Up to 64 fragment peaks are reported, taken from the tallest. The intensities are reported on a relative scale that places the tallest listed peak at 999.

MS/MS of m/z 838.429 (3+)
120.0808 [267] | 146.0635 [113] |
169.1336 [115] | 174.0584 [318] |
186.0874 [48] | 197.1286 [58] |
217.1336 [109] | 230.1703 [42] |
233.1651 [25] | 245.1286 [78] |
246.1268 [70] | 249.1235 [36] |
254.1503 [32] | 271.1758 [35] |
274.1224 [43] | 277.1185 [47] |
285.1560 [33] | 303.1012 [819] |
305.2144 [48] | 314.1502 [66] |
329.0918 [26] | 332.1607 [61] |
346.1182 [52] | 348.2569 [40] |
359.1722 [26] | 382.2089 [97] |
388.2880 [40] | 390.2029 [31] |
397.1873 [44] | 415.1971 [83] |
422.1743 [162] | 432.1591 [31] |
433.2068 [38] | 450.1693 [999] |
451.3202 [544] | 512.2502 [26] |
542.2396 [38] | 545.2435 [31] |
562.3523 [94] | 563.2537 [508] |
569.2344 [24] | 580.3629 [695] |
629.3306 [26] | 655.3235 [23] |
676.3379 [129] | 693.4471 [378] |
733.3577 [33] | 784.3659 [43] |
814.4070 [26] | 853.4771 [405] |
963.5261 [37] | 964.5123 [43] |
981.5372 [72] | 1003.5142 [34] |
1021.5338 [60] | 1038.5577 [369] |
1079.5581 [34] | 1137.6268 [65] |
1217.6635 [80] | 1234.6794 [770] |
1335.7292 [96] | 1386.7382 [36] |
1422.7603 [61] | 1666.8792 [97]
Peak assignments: 120.0808 immonium F, 146.0635 a(1), 169.1336 int PV-CO, 174.0584 b(1), 186.0874 int GQ, 197.1286 int PV, 217.1336 int PF-CO, 245.1286 int PF, 246.1268 int C[+57.0215]L-CO, 249.1235 int EF-CO, 254.1503 int PVG, 274.1224 int C[+57.0215]L, 277.1185 int EF, 285.1560 int LGN, 303.1012 b(2), 305.2144 whole tag, 314.1502 int PFS-H2O, 332.1607 int PFS, 346.1182 int GQC[+57.0215], 359.1722 int NPF, 382.2089 int LGNP, 390.2029 int EFL, 422.1743 a(3), 432.1591 b(3)-H2O, 433.2068 int PFST, 450.1693 b(3), 451.3202 y(1), 542.2396 int PVGQC[+57.0215], 545.2435 b(4)-H2O, 562.3523 y(2)-H2O, 563.2537 b(4), 580.3629 y(2), 629.3306 int PFSTPV, 655.3235 int PVGQC[+57.0215]L, 676.3379 b(5), 693.4471 y(3), 733.3577 b(6), 853.4771 y(4), 963.5261 y(5)-H2O, 964.5123 y(5)-NH3, 981.5372 y(5), 1021.5338 y(6)-NH3, 1038.5577 y(6), 1137.6268 y(7), 1217.6635 y(8)-NH3, 1234.6794 y(8), 1335.7292 y(9), 1422.7603 y(10), 1666.8792 y(12)
Match: [+42.0106]-MEFLLGNPFSTPVGQC[+57.0215]LEK[+304.2071]
ID confidence: 0.99
Mods: acetylation on the N-terminus, carbamidomethylation on C16 and a TMTpro tag on K19 | Chemical formula: C107[13C]7H178N24[15N]2O33S2 | Calculated monoisotopic mass: 2512.2667 Da | Matched intensity: 94% | Bond coverage: 17 of 18 | Species: Rattus norvegicus | Order not fixed by the main ion series: P8-F9

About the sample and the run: Taxon: Rattus norvegicus. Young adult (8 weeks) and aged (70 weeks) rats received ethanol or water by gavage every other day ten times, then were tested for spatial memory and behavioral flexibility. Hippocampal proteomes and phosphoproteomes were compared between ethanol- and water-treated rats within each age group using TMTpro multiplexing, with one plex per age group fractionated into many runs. Enzymatic digestion was performed using trypsin. The spectra were recorded on Q Exactive HF.